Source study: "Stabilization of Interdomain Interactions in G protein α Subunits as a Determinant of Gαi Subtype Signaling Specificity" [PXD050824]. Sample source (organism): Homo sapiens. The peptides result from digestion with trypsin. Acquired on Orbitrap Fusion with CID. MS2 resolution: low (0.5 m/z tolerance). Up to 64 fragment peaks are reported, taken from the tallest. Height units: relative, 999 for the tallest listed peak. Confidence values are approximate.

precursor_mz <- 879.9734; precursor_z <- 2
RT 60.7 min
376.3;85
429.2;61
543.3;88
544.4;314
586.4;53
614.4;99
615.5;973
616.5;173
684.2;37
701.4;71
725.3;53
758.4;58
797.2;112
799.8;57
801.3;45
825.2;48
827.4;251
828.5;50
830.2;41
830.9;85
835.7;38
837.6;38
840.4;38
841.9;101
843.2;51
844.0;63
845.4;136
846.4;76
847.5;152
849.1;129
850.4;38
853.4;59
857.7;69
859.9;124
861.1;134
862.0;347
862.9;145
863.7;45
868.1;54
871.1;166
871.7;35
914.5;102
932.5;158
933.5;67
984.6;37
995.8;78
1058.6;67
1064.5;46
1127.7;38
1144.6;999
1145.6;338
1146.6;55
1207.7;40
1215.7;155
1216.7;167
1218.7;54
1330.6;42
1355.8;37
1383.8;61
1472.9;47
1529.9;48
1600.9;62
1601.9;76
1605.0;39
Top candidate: [TMT6plex]-GAANASGSSPDAPAK[TMT6plex]
Match probability: 99%
Modifications: a TMT 6/10/11-plex tag on the N-terminus and a TMT 6/10/11-plex tag on K15 | Calculated mass: 1757.9314 Da | Explained intensity: 63% | Backbone bonds with an ion: 11 of 14 | Taxon: Homo sapiens
Fragment matches: y1 = 376.3 | b4 = 543.3 | y3 = 544.4 | a5 = 586.4 | b5 = 614.4 | y4 = 615.5 | y4 13C = 616.5 | b6-NH3 = 684.2 | b6 = 701.4 | b7 = 758.4 | y6 or b8-H2O = 827.4 | b8 = 845.4 | b8 13C = 846.4 | parent-H2O(2+) = 871.1 | y7 = 914.5 | b9 = 932.5 | b9 13C = 933.5 | y8-NH3 = 984.6 | y9 = 1058.6 | b11 = 1144.6 | y10 = 1145.6 | y10 13C = 1146.6 | b12 = 1215.7 | y11 = 1216.7 | y12 = 1330.6 | y14 = 1472.9